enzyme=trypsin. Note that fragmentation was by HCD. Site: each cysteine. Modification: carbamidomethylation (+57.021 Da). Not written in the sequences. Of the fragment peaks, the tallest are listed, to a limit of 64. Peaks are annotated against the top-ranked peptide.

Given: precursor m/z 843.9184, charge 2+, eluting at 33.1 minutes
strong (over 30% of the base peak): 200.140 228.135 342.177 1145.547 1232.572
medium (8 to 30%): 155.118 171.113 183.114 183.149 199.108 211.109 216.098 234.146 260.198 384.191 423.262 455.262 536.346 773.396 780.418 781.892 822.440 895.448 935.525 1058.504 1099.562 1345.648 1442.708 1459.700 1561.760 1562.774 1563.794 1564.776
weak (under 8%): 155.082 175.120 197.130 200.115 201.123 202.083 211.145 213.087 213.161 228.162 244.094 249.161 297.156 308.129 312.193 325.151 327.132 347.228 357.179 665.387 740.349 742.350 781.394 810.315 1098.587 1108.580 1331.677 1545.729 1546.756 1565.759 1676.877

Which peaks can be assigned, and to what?
ion	m/z
y2	260.198
y3	423.262
y4	536.346
y5	665.387
y6	780.418
y7	895.448
y8	1058.504
y9	1145.547
y10	1232.572
y11	1345.648
y12	1459.700
b2	228.135
b3	342.177
b4	455.262
b2-NH3	211.109
b3-NH3	325.151
a2	200.140
int. LS-H2O	183.114
int. LS	201.123

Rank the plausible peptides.
1. NLNLSSYDDELYIK (high)

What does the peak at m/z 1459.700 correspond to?
The ion at m/z 1459.700 is y12, corresponding to the last 12 residues (NLSSYDDELYIK), charge 1+.

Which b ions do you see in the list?
b2, b3 and b4.